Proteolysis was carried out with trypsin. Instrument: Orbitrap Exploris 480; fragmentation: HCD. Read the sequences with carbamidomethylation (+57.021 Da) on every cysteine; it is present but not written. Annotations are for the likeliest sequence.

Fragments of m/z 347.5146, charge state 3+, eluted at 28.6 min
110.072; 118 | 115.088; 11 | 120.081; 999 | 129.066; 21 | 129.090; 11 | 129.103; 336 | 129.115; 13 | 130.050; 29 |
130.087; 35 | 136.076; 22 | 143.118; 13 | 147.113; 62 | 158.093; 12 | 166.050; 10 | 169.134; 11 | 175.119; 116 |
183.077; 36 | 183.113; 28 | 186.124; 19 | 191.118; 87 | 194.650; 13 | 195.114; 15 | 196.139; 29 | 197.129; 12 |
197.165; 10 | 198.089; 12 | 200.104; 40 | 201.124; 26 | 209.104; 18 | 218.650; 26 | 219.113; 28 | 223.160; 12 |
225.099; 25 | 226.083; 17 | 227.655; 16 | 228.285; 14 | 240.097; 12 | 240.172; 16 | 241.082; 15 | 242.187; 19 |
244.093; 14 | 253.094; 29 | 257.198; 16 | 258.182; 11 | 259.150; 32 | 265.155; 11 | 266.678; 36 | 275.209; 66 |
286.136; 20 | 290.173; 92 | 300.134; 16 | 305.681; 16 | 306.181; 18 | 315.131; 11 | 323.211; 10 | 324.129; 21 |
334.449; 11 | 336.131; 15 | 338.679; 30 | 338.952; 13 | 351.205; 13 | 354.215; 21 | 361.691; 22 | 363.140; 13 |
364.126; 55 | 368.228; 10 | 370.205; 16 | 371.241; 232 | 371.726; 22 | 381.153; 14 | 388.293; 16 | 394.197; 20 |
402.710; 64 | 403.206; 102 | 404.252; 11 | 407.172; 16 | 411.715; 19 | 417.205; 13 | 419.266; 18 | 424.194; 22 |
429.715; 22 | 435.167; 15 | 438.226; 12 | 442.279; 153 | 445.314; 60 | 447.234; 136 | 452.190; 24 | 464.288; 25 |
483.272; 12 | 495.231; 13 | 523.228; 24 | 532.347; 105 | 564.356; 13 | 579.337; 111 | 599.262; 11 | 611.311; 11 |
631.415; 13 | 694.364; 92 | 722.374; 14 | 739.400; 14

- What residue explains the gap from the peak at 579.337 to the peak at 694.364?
  The gap amounts to 115.027; the matching residue is aspartate (D) at residue mass 115.027.

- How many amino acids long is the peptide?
  9 residues.

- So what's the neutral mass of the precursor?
  Using (m/z − 1.00728) × 3, the mass is 1039.522 Da.

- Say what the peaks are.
  175.119 y1 +R, 371.241 y3 +PV, 186.124 y3++, 442.279 y4 +A, 579.337 y5 +H, 290.173 y5++, 694.364 y6 +D, 411.715 y7++ +Q, 447.234 y8++ +A, 219.113 b2 +FA, 599.262 b5 +QDH, 300.134 b5++, 158.093 y1-NH3, 354.215 y3-NH3, 338.679 y6-H2O++, 402.710 y7-H2O++, 403.206 y7-NH3++, 438.226 y8-H2O++, 191.118 a2, 169.134 PV-CO internal, 197.129 PV internal, 200.104 AQ internal, 209.104 HA internal, 225.099 DH-CO internal, 244.093 QD internal, 253.094 DH internal, 315.131 AQD internal, 324.129 DHA internal, 381.153 QDH internal, 452.190 AQDH internal, 110.072 immonium H, 120.081 immonium F, 129.115 immonium R

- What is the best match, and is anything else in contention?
  FAQDHAPVR
Certainty: 99%
Alternative assignments: none

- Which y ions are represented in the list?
  y1, y3, y4, y5, y6, y7 and y8.